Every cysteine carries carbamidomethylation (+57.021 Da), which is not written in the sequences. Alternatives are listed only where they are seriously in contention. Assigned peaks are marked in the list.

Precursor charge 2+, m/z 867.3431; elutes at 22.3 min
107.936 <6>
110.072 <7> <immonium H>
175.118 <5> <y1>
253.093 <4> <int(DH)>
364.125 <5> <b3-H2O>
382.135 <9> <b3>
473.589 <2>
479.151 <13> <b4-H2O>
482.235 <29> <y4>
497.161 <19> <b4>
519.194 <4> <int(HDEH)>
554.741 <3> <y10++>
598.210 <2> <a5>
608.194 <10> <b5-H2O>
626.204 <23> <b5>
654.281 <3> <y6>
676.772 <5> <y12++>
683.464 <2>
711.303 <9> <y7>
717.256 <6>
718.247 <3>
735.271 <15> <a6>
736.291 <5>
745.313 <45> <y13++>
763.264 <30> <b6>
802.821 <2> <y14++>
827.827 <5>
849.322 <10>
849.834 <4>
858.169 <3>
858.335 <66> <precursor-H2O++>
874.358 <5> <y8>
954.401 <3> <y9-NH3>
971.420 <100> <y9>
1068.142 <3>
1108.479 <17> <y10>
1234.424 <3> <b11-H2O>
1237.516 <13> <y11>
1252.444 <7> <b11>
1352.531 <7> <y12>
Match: EDHDEHPYGGDGYSR
Probability: 0.99
PTMs: none
Formula: C72H96N22O29
Theoretical neutral mass: 1732.6714 Da
Precursor mass error: +0.2 ppm
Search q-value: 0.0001
Observed mass: 1732.672 Da
Order taken from the database: G10-D11, G12-S14

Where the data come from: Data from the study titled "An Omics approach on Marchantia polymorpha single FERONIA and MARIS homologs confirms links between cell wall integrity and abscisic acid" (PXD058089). Sample origin: Marchantia polymorpha. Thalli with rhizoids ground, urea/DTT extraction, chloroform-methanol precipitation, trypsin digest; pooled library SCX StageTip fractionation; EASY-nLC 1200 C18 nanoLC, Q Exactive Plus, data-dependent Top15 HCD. Sample conditions: run type: fraction series; material: thallus with rhizoids; pooled conditions: Tak-1, Tak-2, Mpfer-1, Mpmri-1; extract: strong cation exchange fractionation; fraction: SCX fraction 7. Peptides were produced with trypsin as the protease. MS instrument: Q Exactive Plus | fragmentation: HCD.